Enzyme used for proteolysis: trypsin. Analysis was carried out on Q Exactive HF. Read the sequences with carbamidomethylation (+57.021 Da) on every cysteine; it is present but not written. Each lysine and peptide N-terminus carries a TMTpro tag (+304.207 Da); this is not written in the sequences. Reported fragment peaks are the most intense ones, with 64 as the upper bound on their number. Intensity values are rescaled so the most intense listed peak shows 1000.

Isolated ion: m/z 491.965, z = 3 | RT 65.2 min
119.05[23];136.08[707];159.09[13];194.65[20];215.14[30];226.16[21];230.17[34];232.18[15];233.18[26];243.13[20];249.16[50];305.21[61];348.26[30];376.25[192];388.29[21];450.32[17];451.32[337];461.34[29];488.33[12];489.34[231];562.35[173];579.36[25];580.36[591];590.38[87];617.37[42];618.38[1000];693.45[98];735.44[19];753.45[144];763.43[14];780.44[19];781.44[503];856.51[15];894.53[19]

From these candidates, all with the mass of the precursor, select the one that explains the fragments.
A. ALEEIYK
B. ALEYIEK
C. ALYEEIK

B

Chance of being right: 99%
Peak identities:
  136.08 immonium Y
  215.14 LE-CO internal
  226.16 y1++
  243.13 LE internal
  305.21 tag ion
  348.26 a1
  376.25 b1
  451.32 y1
  461.34 a2
  489.34 b2
  562.35 y2-H2O
  580.36 y2
  590.38 a3
  618.38 b3
  693.45 y3
  753.45 a4
  763.43 b4-H2O
  781.44 b4
  856.51 y4
  894.53 b5